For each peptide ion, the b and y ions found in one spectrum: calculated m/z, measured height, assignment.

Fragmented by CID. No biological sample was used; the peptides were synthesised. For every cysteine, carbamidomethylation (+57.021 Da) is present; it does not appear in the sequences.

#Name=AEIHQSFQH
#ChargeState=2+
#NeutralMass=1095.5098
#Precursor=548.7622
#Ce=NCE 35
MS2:
448.72: 1000 y7²⁺;
941.45: 570 b8;
518.24: 390 y4;
392.18: 350 y6²⁺;
783.35: 290 y6;
451.23: 270 b4;
646.29: 250 y5;
579.29: 210 b5;
201.09: 110 b2;
471.23: 90 b8²⁺;
813.39: 90 b7;
431.20: 80 y3;
666.32: 70 b6;
896.44: 70 y7;
156.08: 60 y1;
513.24: 50 y8²⁺;
284.14: 20 y2;
314.17: 10 b3
//

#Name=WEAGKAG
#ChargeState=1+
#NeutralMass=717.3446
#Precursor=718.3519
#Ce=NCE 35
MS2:
643.32: 1000 b6;
572.28: 560 b5;
403.23: 370 y5;
387.17: 230 b3;
444.19: 160 b4;
316.13: 150 b2;
332.19: 70 y4;
275.17: 50 y3;
532.27: 20 y6
//

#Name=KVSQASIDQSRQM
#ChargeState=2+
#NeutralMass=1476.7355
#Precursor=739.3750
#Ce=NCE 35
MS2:
649.31: 1000 y5;
1250.58: 720 y11;
829.44: 690 b8;
964.45: 630 y8;
877.42: 560 y7;
764.34: 530 y6;
1035.49: 510 y9;
664.85: 350 b12²⁺;
601.33: 290 b6;
714.41: 200 b7;
1349.65: 200 y12;
521.25: 180 y4;
957.50: 130 b9;
1163.55: 120 y10;
1044.53: 100 b10;
1200.63: 100 b11;
675.33: 90 y12²⁺;
434.22: 80 y3;
514.30: 80 b5;
625.79: 50 y11²⁺;
315.20: 40 b3;
439.21: 40 y7²⁺;
582.28: 40 y10²⁺;
443.26: 30 b4;
228.17: 20 b2;
278.12: 20 y2;
415.22: 20 b8²⁺;
479.25: 20 b9²⁺;
518.25: 20 y9²⁺;
522.77: 20 b10²⁺;
357.71: 10 b7²⁺;
382.67: 10 y6²⁺
//

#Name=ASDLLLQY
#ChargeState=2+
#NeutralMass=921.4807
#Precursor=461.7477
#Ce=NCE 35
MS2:
182.08: 1000 y1;
310.14: 304 y2;
741.41: 188 b7;
423.22: 130 y3;
613.36: 43 b6;
536.31: 29 y4;
500.27: 14 b5
//

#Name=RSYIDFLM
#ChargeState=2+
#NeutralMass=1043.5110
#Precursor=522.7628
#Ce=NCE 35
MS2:
895.47: 1000 b7;
448.24: 790 b7²⁺;
782.38: 420 b6;
263.14: 190 y2;
150.06: 80 y1;
391.70: 70 b6²⁺;
635.31: 60 b5;
410.21: 50 y3;
407.20: 20 b3;
801.39: 20 y6;
244.14: 10 b2;
638.32: 10 y5
//

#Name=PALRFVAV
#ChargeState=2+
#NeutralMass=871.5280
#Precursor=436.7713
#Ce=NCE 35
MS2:
378.23: 1000 b7²⁺;
684.42: 500 b6;
755.46: 400 b7;
342.71: 390 b6²⁺;
704.45: 260 y6;
189.12: 220 y2;
775.48: 110 y7;
169.10: 90 b2;
591.36: 60 y5;
219.64: 50 b4²⁺;
293.18: 50 b5²⁺;
585.35: 50 b5;
282.18: 20 b3;
288.19: 10 y3
//

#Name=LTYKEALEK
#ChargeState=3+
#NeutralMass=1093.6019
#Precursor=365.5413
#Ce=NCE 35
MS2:
440.74: 1000 y7²⁺;
491.27: 480 y8²⁺;
215.14: 120 b2;
353.69: 40 b6²⁺;
389.24: 30 y3;
589.32: 30 y5;
460.28: 20 y4;
147.11: 10 y1;
276.16: 10 y2;
318.17: 10 b5²⁺;
359.21: 10 y6²⁺;
474.76: 10 b8²⁺;
717.41: 10 y6
//

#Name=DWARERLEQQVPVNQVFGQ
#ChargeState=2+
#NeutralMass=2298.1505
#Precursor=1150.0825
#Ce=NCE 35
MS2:
1092.57: 1000 y18²⁺;
1077.05: 90 b18²⁺;
888.46: 80 y8;
1056.52: 50 b8;
861.44: 30 b14²⁺;
925.47: 30 b15²⁺;
999.53: 30 y17²⁺;
1411.71: 30 b11;
1641.87: 30 y14;
658.29: 20 b5;
927.48: 20 b7;
975.00: 20 b16²⁺;
1048.54: 20 b17²⁺;
804.42: 10 b13²⁺;
964.01: 10 y16²⁺;
987.53: 10 y9;
1243.64: 10 y11;
1312.64: 10 b10;
1770.91: 10 y15
//

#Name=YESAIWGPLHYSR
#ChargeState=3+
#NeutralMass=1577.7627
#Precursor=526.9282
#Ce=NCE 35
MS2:
643.84: 1000 y11²⁺;
293.11: 290 b2;
508.26: 280 y8²⁺;
564.80: 190 y9²⁺;
415.22: 160 y7²⁺;
600.32: 130 y10²⁺;
708.36: 100 y12²⁺;
380.15: 40 b3;
386.71: 30 y6²⁺;
564.27: 30 b5;
750.35: 20 b6;
829.43: 20 y7;
425.21: 10 y3;
451.18: 10 b4;
562.27: 10 y4;
772.41: 10 y6;
807.37: 10 b7
//

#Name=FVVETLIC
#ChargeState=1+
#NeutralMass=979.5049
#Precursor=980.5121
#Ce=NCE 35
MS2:
802.47: 1000 b7;
689.39: 710 b6;
475.26: 40 b4;
576.30: 40 b5;
635.31: 40 y5;
734.38: 40 y6;
506.26: 30 y4
//

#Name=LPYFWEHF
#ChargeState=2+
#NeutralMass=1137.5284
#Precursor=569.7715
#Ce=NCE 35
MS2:
513.23: 1000 y7²⁺;
487.23: 260 b7²⁺;
928.40: 240 y6;
618.27: 180 y4;
765.34: 160 y5;
464.70: 90 y6²⁺;
1025.45: 80 y7;
211.14: 50 b2;
303.15: 50 y2;
432.19: 50 y3;
521.28: 40 b4;
836.40: 40 b6;
973.46: 40 b7;
374.21: 30 b3;
707.36: 20 b5;
166.09: 10 y1
//